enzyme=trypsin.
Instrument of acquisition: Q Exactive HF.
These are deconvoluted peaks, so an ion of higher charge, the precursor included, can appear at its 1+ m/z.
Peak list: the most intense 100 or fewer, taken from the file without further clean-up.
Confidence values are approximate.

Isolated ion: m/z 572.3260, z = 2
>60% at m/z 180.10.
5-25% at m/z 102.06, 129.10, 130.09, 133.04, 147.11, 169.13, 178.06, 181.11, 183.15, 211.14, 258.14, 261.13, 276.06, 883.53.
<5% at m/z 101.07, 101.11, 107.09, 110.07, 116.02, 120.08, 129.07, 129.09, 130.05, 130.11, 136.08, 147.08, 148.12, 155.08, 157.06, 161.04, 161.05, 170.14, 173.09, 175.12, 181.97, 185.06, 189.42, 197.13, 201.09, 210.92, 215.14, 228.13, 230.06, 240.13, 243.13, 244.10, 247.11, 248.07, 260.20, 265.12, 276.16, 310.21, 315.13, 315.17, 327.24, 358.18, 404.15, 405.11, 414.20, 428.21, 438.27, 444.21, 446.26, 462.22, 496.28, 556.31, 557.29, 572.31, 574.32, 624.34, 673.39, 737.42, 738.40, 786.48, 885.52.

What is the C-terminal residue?
That is lysine (K).

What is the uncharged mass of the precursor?
It comes to 1142.637 Da, via (m/z − 1.00728) × 2.

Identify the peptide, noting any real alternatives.
LM[Oxidation]PLVQGEIK (high, 99%)

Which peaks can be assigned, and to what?
147.11: y1 | 260.20: y2 | 446.26: y4 | 574.32: y5 | 673.39: y6 | 786.48: y7 | 883.53: y8 | 261.13: b2 | 358.18: b3 | 129.10: y1-H2O | 130.09: y1-NH3 | 556.31: y5-H2O | 557.29: y5-NH3 | 197.13: b2-CH4SO | 310.21: int. PLV | 315.13: int. QGE | 414.20: int. VQGE | 438.27: int. PLVQ | 624.34: int. PLVQGE | 101.07: immonium Q | 101.11: immonium K | 102.06: immonium E | 130.11: y1-H2O isotope | 148.12: y1 isotope

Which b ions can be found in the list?
b2 and b3.